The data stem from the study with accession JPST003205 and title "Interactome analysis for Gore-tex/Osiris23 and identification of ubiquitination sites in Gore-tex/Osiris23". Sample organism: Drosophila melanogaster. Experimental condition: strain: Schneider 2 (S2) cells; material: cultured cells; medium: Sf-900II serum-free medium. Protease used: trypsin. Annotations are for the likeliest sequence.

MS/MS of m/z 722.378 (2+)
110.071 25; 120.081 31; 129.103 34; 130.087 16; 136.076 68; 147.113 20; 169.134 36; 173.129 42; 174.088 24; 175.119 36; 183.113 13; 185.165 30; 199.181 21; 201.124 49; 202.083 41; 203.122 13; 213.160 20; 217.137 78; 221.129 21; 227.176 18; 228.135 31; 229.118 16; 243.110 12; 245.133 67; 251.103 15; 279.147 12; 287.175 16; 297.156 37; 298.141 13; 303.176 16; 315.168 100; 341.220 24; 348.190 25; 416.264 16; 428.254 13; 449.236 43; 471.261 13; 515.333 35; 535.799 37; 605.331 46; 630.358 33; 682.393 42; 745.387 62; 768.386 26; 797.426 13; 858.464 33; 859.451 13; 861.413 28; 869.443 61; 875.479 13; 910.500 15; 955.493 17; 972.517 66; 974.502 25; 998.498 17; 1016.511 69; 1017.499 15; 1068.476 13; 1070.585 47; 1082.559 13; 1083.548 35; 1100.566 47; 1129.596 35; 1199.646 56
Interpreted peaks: 120.081 -> imm(F), 129.103 -> y1-H2O, 130.087 -> y1-NH3, 136.076 -> imm(Y), 147.113 -> y1, 174.088 -> a2, 202.083 -> b2, 287.175 -> a3, 297.156 -> b3-H2O, 298.141 -> b3-NH3, 315.168 -> b3, 348.190 -> y4, 428.254 -> b4, 449.236 -> y5, 605.331 -> y7, 768.386 -> y8, 869.443 -> y9, 998.498 -> y10-H2O, 1016.511 -> y10, 1129.596 -> y11
Best candidate: NSLLFTYGVTGSGK
Probability correct: 99%
Molecular formula: C65H102N16O21
Theoretical neutral mass: 1442.7405 Da
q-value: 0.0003
From protein: Kinesin-like protein (pav, Q8SXT9)
Position in protein: 119-132
Precursor neutral mass: 1442.741 Da
Order not fixed by the main ion series: N1-S2, G8-V9, G11-G13